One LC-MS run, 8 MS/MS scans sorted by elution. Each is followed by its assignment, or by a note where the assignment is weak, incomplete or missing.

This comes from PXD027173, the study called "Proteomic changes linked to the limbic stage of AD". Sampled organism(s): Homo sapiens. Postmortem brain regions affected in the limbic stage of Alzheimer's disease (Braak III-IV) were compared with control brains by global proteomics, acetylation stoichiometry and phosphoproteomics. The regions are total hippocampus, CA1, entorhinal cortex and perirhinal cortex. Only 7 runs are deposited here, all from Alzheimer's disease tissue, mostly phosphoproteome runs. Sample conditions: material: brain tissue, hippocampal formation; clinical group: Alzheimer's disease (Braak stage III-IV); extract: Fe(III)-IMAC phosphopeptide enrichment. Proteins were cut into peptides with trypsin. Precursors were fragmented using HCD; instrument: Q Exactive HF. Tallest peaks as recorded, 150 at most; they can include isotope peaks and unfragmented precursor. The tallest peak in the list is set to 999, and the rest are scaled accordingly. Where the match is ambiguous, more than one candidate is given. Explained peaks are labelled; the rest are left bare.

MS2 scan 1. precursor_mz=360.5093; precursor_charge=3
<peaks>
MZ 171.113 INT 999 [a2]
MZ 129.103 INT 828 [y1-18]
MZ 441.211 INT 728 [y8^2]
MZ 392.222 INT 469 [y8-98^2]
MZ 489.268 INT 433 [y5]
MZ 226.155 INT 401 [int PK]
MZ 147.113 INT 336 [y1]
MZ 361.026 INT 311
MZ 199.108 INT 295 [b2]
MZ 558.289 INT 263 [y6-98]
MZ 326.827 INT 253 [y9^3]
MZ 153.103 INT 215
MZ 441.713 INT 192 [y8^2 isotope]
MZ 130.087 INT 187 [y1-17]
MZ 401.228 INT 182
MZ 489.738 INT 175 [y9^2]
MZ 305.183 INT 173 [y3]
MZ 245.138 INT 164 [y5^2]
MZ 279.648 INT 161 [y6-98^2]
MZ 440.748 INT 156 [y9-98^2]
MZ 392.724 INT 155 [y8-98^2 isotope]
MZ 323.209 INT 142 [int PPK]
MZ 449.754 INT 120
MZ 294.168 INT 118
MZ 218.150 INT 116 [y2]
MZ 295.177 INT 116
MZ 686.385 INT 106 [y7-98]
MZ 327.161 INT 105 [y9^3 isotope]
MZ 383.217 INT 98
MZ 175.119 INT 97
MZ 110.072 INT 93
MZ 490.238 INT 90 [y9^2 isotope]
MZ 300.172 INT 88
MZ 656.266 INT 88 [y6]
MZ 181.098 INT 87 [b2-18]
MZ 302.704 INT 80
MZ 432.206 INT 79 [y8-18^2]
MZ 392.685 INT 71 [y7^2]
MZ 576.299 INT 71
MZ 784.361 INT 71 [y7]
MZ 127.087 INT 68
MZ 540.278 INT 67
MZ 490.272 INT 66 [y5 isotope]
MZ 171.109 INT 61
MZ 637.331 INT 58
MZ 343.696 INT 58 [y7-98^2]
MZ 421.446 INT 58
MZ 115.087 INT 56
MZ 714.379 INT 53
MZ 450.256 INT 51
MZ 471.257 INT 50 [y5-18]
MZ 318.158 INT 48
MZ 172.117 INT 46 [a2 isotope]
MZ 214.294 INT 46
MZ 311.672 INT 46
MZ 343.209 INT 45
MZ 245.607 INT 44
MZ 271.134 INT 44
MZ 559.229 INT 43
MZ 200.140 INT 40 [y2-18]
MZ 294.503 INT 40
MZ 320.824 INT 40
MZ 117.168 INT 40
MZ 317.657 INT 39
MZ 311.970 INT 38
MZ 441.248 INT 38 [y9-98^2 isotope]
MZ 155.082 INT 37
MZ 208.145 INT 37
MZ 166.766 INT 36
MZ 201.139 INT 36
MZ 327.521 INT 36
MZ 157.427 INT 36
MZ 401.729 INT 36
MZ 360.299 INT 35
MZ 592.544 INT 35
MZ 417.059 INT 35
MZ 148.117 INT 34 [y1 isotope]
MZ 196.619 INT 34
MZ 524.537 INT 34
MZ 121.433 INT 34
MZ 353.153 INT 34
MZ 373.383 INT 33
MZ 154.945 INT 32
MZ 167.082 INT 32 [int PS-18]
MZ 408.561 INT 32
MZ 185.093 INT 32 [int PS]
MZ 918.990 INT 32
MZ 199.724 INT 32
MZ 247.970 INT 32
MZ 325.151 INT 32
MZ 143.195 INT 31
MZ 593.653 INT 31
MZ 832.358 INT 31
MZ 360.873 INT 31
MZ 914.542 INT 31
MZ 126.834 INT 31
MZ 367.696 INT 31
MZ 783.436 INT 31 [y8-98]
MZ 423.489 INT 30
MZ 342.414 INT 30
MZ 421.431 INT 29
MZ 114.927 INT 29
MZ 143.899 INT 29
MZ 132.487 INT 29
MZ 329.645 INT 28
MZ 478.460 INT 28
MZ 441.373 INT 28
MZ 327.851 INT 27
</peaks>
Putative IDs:
1) TPPKS[Phospho]PSSAK (confidence 99%)
Elemental formula: C43H75N12O18P | Intensity explained: 67% | Source protein: Microtubule-associated protein tau (MAPT, P10636)

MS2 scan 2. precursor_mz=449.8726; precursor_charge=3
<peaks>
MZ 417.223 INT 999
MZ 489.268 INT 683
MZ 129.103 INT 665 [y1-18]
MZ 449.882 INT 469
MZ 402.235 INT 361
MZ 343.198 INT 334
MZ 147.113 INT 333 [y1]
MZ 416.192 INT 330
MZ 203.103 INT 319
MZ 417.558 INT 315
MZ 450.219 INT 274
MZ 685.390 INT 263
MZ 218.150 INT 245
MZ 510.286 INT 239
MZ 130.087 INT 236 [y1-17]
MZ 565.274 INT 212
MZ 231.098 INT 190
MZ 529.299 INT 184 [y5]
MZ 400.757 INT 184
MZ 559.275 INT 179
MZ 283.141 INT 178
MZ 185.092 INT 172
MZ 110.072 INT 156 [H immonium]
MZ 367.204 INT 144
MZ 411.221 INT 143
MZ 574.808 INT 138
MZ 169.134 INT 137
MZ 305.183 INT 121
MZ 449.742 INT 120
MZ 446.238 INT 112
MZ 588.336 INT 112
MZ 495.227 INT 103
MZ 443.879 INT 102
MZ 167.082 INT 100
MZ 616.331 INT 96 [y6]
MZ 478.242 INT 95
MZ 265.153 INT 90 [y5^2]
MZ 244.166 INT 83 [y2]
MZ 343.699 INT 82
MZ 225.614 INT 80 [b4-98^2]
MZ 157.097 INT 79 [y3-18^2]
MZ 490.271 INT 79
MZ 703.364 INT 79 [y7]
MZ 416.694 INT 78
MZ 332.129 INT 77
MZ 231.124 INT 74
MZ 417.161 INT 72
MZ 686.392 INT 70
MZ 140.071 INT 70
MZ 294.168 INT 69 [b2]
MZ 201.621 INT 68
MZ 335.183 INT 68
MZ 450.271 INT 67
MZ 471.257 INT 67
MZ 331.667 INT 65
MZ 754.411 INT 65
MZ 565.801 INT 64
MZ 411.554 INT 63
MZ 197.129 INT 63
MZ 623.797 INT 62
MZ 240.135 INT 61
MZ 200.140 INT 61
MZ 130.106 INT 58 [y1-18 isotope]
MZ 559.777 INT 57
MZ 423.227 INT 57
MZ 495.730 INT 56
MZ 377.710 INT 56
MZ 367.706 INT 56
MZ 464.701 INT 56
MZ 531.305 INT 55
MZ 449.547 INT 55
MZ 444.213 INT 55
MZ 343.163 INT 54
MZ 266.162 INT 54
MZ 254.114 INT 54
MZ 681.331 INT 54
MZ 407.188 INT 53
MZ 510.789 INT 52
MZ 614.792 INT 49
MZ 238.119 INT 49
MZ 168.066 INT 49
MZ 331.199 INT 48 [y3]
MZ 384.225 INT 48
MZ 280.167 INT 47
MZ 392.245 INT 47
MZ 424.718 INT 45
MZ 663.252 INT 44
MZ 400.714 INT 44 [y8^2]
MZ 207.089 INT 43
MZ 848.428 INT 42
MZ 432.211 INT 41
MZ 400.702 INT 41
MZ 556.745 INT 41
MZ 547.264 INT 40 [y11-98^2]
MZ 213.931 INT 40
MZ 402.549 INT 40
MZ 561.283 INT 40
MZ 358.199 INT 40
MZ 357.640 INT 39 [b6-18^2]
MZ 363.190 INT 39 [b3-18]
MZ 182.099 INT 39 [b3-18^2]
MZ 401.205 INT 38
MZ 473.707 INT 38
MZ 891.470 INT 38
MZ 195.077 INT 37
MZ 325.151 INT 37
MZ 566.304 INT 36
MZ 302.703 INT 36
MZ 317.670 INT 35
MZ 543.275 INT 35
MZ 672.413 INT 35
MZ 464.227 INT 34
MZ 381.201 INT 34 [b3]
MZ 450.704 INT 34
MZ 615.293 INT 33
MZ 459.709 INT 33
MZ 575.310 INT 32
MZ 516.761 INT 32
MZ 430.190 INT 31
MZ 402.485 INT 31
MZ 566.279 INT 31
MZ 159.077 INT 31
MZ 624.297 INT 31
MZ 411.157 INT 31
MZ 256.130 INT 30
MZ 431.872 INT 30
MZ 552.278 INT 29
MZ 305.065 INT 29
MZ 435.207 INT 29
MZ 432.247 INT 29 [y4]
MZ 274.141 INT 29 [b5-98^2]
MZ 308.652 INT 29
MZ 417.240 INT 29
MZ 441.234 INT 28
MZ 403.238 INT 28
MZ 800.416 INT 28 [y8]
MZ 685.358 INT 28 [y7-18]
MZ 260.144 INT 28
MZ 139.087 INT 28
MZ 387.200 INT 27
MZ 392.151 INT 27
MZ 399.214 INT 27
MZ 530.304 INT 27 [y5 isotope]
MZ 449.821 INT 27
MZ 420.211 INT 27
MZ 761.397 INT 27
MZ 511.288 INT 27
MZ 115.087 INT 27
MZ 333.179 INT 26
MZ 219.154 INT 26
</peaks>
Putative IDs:
1) RHSS[Phospho]PSSPTSPK (confidence 85%)
2) RHS[Phospho]SPSSPTSPK (confidence 10%)
The site of the modification is ambiguous.
Elemental formula: C52H87N18O22P | Intensity explained: 18% | Source protein: Cyclin-dependent kinase 14 (CDK14, O94921)

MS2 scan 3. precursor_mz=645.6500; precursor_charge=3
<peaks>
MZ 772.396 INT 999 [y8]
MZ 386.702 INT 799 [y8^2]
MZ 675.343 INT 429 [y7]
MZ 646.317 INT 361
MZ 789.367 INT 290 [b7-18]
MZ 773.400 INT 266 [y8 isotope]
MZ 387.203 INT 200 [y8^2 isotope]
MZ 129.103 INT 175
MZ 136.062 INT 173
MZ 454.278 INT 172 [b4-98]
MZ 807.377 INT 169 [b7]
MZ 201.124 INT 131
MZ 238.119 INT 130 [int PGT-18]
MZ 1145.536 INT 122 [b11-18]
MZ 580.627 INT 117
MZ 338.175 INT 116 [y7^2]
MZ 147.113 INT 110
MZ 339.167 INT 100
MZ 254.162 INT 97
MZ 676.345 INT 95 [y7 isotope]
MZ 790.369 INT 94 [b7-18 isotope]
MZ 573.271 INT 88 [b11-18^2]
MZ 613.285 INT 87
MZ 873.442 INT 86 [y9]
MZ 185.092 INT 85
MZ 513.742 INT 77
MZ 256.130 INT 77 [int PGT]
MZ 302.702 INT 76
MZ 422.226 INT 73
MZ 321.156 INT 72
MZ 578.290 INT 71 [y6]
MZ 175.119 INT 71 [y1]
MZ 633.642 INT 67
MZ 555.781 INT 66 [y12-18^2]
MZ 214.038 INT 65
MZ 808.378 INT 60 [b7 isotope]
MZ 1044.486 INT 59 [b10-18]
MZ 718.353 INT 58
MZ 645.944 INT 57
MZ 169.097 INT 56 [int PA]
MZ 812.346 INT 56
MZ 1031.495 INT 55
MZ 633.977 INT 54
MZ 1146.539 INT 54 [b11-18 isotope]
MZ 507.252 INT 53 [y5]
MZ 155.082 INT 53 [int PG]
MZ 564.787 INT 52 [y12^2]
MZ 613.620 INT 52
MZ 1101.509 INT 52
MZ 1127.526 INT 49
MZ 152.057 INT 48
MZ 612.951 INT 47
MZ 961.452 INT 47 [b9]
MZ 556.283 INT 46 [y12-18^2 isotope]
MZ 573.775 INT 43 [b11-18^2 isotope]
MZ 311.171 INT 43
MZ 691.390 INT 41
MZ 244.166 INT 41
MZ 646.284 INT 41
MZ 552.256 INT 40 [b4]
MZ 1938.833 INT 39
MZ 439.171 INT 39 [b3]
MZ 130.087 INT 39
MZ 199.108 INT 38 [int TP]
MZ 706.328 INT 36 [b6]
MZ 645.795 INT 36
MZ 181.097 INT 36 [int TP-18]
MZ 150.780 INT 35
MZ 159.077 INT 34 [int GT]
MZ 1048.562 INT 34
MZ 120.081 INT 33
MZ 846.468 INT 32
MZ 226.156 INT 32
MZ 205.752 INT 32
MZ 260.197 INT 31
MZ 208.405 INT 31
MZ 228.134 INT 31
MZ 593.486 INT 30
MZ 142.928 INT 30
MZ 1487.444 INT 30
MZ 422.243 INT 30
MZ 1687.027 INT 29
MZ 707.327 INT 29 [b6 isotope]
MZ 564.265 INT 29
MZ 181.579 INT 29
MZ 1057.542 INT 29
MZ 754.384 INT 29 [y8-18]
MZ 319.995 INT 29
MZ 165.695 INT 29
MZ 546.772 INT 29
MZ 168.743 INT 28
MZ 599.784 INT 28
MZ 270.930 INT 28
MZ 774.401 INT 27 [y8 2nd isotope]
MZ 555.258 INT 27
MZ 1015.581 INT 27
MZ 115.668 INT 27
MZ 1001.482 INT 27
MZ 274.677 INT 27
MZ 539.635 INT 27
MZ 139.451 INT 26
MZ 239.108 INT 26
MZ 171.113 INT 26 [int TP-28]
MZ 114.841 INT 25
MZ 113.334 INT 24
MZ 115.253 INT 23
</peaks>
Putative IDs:
1) TRT[Phospho]LPGTPGTTPPAASSSR (confidence 55%)
2) T[Phospho]RTLPGTPGTTPPAASSSR (confidence 40%)
The site of the modification is ambiguous.
Source protein: Dystrophia myotonica WD repeat-containing protein (DMWD, Q09019)

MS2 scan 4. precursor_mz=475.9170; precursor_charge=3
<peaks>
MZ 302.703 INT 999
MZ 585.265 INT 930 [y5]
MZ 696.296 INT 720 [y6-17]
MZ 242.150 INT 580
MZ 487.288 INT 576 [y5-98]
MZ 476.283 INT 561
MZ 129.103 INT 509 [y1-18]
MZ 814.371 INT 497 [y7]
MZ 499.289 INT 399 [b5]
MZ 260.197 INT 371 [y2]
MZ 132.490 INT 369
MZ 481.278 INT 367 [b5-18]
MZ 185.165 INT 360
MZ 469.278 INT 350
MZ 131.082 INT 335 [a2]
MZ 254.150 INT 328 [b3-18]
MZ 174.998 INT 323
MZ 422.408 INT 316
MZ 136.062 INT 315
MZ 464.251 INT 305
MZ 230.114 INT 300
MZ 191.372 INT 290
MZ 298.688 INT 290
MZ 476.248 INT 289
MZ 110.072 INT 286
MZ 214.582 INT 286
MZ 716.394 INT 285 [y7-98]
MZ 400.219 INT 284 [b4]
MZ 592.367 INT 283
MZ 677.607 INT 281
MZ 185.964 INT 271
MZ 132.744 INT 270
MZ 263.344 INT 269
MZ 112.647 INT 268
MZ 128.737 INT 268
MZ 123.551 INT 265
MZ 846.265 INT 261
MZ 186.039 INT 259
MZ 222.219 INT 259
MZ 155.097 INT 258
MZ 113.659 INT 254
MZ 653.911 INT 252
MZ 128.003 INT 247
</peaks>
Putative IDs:
1) GTIQVITQGTS[Phospho]LK (confidence 75%)
2) GTIQVITQGT[Phospho]SLK (confidence 15%)
The site of the modification is ambiguous.
Source protein: D-3-phosphoglycerate dehydrogenase (PHGDH, O43175)

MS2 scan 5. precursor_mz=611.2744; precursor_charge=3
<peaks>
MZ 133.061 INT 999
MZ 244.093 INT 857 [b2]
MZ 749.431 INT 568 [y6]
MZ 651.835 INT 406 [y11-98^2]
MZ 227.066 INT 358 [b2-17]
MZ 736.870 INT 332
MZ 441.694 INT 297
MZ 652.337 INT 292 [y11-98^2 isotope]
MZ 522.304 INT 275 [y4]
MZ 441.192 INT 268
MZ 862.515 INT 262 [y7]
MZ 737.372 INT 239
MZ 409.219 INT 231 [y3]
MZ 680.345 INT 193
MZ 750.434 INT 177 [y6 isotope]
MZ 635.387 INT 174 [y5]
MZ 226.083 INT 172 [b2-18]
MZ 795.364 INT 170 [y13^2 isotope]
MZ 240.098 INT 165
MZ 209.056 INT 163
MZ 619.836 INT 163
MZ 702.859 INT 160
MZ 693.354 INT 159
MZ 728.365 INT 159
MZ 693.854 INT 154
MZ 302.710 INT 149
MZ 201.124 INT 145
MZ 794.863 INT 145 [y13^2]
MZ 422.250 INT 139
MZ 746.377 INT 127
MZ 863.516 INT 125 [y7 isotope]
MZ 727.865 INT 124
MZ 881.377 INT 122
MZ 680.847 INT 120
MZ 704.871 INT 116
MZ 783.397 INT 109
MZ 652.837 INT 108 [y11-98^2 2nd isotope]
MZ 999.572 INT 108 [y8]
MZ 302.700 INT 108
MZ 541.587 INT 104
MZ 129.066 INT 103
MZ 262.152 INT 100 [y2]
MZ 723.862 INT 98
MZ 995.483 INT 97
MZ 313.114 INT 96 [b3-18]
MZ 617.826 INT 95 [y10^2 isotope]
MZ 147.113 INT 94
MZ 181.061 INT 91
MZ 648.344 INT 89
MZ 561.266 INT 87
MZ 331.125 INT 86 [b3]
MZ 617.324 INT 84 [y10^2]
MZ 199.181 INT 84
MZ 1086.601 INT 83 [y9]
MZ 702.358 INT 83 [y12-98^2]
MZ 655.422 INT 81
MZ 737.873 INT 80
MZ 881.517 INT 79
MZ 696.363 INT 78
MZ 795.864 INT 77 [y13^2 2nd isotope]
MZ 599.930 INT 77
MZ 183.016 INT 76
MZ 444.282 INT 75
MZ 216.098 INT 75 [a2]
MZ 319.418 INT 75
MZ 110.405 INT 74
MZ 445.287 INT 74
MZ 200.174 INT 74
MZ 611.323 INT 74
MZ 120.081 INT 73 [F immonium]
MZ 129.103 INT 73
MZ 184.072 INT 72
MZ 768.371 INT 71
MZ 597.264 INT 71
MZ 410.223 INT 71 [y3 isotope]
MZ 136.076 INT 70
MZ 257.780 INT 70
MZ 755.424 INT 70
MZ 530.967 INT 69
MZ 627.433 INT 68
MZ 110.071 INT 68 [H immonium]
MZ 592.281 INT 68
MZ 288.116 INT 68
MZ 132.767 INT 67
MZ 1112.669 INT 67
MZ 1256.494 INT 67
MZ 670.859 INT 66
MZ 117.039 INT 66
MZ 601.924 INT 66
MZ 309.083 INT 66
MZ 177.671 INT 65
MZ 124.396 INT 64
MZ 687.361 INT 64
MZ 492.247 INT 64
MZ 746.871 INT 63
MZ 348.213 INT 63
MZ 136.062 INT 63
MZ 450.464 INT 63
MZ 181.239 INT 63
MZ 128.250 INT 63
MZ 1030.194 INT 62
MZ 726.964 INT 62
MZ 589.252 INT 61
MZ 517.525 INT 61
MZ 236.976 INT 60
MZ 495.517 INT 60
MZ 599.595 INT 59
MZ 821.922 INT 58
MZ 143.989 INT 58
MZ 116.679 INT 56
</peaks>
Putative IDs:
1) DQSTS[Phospho]M[Oxidation]SHINLLFSR (confidence 95%)
Elemental formula: C73H119N22O29PS | Intensity explained: 38% | Source protein: Protein FAM171A1 (FAM171A1, Q5VUB5)

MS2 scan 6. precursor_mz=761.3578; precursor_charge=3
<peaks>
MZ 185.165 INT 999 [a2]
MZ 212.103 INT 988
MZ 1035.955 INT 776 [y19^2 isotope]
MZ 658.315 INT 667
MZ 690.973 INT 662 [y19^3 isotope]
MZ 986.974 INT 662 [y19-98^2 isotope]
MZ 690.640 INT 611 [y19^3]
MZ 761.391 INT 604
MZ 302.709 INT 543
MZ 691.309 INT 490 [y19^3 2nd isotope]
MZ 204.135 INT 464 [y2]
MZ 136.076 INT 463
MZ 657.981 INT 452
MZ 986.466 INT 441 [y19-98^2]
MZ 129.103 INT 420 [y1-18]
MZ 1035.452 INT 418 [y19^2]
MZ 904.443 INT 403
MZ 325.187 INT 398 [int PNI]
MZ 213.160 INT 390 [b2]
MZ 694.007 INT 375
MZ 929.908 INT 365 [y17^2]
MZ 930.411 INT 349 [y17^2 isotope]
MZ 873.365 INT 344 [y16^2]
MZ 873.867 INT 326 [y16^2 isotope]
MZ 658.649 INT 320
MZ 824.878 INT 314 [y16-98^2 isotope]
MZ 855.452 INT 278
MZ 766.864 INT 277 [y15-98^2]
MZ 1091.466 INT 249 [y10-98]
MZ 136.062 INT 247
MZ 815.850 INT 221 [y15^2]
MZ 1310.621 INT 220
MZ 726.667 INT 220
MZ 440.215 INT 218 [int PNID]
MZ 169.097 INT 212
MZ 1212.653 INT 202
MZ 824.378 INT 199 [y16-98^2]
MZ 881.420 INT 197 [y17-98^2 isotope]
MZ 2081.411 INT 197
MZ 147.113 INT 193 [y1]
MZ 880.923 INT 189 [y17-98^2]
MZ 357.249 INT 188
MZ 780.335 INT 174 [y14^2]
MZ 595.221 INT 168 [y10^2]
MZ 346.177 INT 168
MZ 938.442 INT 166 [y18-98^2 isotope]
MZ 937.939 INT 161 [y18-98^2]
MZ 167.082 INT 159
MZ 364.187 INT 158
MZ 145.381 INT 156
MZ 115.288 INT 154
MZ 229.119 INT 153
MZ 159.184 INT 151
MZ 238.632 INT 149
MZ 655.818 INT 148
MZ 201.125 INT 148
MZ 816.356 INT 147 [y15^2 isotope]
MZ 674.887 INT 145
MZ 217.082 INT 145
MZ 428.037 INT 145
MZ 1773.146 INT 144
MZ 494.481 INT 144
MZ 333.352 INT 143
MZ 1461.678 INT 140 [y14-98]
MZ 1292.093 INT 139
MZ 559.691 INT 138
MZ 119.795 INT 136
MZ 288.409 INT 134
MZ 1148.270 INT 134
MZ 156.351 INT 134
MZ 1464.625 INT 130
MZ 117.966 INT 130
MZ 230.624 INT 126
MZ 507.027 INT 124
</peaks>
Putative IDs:
1) IVPNIDAGSIIS[Phospho]DTERSDDGK (confidence 45%)
2) IVPNIDAGSIISDTERS[Phospho]DDGK (confidence 30%)
3) IVPNIDAGSIISDT[Phospho]ERSDDGK (confidence 10%)
The site of the modification is ambiguous.
Source protein: Neurobeachin (NBEA, Q8NFP9)

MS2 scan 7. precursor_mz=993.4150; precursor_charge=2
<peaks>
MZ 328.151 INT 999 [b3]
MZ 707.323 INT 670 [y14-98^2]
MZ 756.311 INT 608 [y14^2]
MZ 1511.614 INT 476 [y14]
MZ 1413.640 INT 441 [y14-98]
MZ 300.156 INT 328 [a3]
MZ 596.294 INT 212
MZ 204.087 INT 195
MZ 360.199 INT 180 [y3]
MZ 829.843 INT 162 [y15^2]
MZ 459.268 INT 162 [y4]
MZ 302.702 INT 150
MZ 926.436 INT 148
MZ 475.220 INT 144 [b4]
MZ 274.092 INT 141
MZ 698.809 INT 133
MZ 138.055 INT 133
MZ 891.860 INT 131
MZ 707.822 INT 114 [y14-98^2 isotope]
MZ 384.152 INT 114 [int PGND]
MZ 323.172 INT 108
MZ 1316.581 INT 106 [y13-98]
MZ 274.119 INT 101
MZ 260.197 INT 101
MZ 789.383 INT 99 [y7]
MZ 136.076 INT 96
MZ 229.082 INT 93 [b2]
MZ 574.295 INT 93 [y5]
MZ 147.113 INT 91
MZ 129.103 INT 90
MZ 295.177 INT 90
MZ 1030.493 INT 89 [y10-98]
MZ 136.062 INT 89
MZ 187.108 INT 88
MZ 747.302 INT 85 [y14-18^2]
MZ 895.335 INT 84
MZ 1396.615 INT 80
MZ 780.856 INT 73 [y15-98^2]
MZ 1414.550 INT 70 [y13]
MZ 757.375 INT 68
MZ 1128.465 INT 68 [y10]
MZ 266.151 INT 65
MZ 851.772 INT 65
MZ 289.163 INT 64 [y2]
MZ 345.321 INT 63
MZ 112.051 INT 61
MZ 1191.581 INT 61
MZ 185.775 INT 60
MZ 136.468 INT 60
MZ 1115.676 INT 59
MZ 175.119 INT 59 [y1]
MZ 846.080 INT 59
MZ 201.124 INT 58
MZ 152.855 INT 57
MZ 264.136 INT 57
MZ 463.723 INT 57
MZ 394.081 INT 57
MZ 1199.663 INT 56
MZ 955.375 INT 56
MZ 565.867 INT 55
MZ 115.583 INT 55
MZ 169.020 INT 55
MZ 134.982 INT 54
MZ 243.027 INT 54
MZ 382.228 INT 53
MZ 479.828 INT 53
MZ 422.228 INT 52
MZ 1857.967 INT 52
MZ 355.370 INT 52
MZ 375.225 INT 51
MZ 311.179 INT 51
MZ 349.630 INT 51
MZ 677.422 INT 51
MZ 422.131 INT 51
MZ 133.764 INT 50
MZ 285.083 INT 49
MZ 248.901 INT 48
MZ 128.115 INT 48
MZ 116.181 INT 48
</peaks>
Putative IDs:
1) [Acetyl]-ADVFPGNDS[Phospho]TASQDVANR (confidence 55%)
2) [Acetyl]-ADVFPGNDST[Phospho]ASQDVANR (confidence 35%)
3) [Acetyl]-ADVFPGNDSTAS[Phospho]QDVANR (confidence 5%)
The site of the modification is ambiguous.
Source protein: Protein kinase C alpha type (PRKCA, P17252)

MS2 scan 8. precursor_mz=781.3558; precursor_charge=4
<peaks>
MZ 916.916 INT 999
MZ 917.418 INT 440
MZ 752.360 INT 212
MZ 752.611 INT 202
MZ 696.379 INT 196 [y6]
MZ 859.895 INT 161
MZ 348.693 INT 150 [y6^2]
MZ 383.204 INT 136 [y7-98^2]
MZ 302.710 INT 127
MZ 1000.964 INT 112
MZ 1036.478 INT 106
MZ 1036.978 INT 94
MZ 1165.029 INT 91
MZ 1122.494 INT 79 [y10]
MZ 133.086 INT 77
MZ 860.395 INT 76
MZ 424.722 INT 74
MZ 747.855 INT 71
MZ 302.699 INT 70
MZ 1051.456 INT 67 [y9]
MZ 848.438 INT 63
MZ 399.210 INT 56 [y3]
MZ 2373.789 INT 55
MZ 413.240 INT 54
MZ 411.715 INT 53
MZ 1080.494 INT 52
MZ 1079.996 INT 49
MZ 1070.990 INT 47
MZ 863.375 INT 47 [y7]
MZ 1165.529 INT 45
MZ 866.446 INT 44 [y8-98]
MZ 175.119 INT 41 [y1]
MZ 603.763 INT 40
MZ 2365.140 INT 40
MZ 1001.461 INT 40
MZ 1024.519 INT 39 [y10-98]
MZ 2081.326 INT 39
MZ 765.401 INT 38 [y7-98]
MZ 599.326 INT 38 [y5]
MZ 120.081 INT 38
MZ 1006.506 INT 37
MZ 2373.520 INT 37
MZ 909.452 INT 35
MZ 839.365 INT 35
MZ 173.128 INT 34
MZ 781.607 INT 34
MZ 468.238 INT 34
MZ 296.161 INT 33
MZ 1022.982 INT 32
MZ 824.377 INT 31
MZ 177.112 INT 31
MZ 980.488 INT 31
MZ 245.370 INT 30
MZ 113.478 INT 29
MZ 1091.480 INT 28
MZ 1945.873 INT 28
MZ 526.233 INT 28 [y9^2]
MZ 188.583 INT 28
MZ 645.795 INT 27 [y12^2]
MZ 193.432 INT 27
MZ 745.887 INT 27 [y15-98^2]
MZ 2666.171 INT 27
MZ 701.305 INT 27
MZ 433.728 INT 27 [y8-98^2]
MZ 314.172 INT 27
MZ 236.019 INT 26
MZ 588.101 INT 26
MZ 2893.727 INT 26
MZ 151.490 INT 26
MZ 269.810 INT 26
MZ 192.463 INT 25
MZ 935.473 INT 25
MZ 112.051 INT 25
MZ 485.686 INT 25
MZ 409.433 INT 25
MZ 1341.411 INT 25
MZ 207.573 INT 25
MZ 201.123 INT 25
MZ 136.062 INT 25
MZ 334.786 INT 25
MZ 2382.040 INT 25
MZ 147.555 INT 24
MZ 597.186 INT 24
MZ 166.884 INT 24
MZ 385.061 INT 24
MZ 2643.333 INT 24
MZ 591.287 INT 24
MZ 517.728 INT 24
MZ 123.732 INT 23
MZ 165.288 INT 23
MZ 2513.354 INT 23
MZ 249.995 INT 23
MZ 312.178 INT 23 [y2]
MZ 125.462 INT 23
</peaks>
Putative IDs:
1) AT[Phospho]VVVEATEPEPSGSIANPAASTS[Phospho]PSLSHR (confidence 55%)
2) ATVVVEAT[Phospho]EPEPSGSIANPAASTS[Phospho]PSLSHR (confidence 15%)
3) ATVVVEATEPEPS[Phospho]GSIANPAASTS[Phospho]PSLSHR (confidence 10%)
4) ATVVVEATEPEPSGS[Phospho]IANPAASTS[Phospho]PSLSHR (confidence 10%)
The site of the modification is ambiguous.
Source protein: Microtubule-associated protein 1B (MAP1B, P46821)